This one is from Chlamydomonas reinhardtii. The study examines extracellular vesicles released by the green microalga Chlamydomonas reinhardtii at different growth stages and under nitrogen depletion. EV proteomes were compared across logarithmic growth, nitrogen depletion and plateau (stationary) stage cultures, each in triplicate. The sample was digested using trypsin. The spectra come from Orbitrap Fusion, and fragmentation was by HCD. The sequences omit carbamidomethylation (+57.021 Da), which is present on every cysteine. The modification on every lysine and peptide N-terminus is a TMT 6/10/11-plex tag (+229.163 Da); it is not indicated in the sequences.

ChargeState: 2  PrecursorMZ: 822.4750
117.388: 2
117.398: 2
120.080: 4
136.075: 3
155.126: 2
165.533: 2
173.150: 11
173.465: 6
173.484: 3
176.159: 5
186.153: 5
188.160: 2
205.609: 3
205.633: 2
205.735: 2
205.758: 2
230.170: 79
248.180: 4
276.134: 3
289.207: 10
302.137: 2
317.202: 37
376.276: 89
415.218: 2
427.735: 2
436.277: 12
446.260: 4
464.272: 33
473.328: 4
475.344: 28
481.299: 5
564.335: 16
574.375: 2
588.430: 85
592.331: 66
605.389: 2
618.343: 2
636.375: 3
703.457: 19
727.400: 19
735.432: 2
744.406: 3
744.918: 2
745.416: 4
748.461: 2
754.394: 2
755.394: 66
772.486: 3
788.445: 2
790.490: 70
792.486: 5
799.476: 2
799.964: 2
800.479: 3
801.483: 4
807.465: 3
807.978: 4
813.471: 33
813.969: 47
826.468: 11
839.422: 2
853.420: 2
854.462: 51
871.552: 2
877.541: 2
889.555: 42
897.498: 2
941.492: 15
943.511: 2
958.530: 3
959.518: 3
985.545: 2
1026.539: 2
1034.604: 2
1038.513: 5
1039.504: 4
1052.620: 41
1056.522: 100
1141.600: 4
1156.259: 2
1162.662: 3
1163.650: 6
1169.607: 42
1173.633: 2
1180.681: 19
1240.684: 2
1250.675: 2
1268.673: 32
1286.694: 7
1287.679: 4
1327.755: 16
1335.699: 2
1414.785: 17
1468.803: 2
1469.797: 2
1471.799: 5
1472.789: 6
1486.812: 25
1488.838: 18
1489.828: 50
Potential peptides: {"SFQYVSDLVK": "high"}
Modified residues: only the fixed ones | Molecular formula: C71[13C]8H124N14[15N]2O21 | Monoisotopic mass: 1642.9336 Da | Precursor error: +1.1 ppm | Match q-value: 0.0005 | Organism: Chlamydomonas reinhardtii | Precursor neutral mass: 1642.935 Da | Residues the ladder does not order: none
Marked peaks:
- imm F, 120.080
- imm Y, 136.075
- cleaved tag, 230.170
- internal FQ, 276.134
- a1+, 289.207
- internal VSD, 302.137
- b1+, 317.202
- y1+, 376.276
- internal VSDL, 415.218
- a2+, 436.277
- b2-H2O+, 446.260
- b2+, 464.272
- y2+, 475.344
- a3+, 564.335
- y3+, 588.430
- b3+, 592.331
- y4+, 703.457
- a4+, 727.400
- b4+, 755.394
- y5-H2O+, 772.486
- y5+, 790.490
- p-H2O++, 813.471
- p-NH3++, 813.969
- a5+, 826.468
- b5+, 854.462
- y6-H2O+, 871.552
- y6+, 889.555
- b6+, 941.492
- y7-H2O+, 1034.604
- b7-H2O+, 1038.513
- b7-NH3+, 1039.504
- y7+, 1052.620
- b7+, 1056.522
- y8-H2O+, 1162.662
- y8-NH3+, 1163.650
- b8+, 1169.607
- y8+, 1180.681
- a9+, 1240.684
- b9-H2O+, 1250.675
- b9+, 1268.673
- y9+, 1327.755